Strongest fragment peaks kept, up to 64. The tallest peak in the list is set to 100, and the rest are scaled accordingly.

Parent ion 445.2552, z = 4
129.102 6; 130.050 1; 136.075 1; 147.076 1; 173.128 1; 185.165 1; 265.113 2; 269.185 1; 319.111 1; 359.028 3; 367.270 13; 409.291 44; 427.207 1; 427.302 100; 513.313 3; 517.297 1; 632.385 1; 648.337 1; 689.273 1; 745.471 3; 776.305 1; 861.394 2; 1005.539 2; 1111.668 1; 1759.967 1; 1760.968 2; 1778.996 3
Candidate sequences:
#1 RKIDFLTKQMEKIQ 0.90
Modifications: none; Molecular formula: C79H136N22O22S; Calculated monoisotopic mass: 1776.9920 Da; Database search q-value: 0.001
Ion assignments: 130.050 -> y1-NH3 | 147.076 -> y1 | 513.313 -> b4 | 517.297 -> y4 | 648.337 -> y5 | 1005.539 -> y8

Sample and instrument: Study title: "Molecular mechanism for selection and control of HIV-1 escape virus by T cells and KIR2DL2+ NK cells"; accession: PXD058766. The study's record names Homo sapiens and Human immunodeficiency virus 1. Conditions of this sample: strain: CD4.221-C*12:02; material: B lymphoblastoid cells; treatment: HIV-1 NL4-3 infection; genotype: virus wild type; time: 3 days post infection; extract: HLA class I peptides (W6/32 immunoprecipitation); fraction: odd fraction pool. No protease was used to prepare these peptides. Mass spectrometer: Q Exactive HF.